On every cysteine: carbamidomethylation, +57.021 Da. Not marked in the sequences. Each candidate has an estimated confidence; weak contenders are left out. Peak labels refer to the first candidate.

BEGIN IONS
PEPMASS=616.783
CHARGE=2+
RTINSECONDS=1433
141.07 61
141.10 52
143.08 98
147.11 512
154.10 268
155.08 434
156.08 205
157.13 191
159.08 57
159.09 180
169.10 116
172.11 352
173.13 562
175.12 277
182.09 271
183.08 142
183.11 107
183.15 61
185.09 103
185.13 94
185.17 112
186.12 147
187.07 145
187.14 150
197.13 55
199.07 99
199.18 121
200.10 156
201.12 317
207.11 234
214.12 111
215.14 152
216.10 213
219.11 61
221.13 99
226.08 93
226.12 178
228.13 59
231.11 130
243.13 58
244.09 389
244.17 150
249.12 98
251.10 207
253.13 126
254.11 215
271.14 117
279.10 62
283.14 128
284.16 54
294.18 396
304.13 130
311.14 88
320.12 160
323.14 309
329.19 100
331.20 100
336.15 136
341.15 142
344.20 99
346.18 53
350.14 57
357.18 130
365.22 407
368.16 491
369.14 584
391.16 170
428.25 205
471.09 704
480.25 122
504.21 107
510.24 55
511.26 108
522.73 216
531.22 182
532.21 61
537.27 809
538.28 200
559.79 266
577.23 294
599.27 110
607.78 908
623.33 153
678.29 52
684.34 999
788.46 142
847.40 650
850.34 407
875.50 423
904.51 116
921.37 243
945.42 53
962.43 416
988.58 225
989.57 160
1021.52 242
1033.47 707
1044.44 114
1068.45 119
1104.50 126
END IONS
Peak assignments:
ion	m/z
internal AA	143.08
y1	147.11
internal AD-CO	159.08
a2	172.11
b2-H2O	182.09
b2-NH3	183.08
internal AD	187.07
b2	200.10
internal AF	219.11
internal GDA	244.09
internal DY-CO	251.10
b3-H2O	253.13
b3-NH3	254.11
b3	271.14
internal DY	279.10
internal YF-CO	283.14
y2	294.18
internal YF	311.14
internal FGD	320.12
internal ADY	350.14
y3	365.22
b4-H2O	368.16
b4-NH3	369.14
internal FGDA	391.16
y4	480.25
b5-H2O	531.22
b5-NH3	532.21
y5	537.27
precursor-H2O 2+	607.78
b6-H2O	678.29
y6	684.34
y7	847.40
b8-H2O	850.34
b9-H2O	921.37
y8	962.43
y9	1033.47
b10-H2O	1068.45
y10	1104.50
Plausible peptides: {"QAADYFGDAFK": 0.99}
PTMs: none | Molecular formula: C57H77N13O18 | Calculated monoisotopic mass: 1231.5510 Da | Source protein: Programmed cell death 6-interacting protein (PDCD6IP, Q8WUM4) | Organism: Homo sapiens | Stretches of unproven order: none

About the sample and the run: Species sampled: Homo sapiens. The method of fragmentation was HCD.